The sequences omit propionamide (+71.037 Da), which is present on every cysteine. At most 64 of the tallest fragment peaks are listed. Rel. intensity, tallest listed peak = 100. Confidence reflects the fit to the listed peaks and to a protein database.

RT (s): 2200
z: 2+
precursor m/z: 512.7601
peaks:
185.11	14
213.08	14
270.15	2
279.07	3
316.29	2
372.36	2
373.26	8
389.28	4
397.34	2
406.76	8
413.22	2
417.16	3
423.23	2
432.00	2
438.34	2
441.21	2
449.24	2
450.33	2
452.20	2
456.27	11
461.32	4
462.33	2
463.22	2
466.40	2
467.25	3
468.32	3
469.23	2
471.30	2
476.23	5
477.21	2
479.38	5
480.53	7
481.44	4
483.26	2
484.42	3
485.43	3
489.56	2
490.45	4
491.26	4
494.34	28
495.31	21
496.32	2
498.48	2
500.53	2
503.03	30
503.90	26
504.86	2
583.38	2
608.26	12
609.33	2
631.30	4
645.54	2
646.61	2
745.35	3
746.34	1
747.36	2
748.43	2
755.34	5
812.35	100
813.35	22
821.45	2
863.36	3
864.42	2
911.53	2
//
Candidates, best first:
- LVGFEM[Oxidation]QGK (confidence 0.99)
Molecular formula: C45H73N11O14S | Monoisotopic mass: 1023.5059 Da | Explained intensity: 46% | Backbone bonds with an ion: 4 of 8 | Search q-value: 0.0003 | Protein: Multifunctional fusion protein (gcvTPA, Q186L1)
Annotation:
608.26 → y5
755.34 → y6
812.35 → y7
406.76 → y7 2+
456.27 → y8 2+
213.08 → b2
270.15 → b3
417.16 → b4
185.11 → a2
389.28 → a4
609.33 → y5 M+1
813.35 → y7 M+1

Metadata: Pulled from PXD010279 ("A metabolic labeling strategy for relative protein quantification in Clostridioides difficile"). Material from Clostridioides difficile 630 was analysed. Conditions of this sample: strain: 630Δerm; material: cells; extract: cytosolic protein fraction; medium: brain heart infusion (BHI) complex medium; time: late exponential phase; internal standard: 15N-labelled cells grown on 15N-CDCM. The protease here was trypsin. Which instrument and fragmentation? LTQ Orbitrap Velos and CID. Fragment m/z values are accurate only to about 0.5.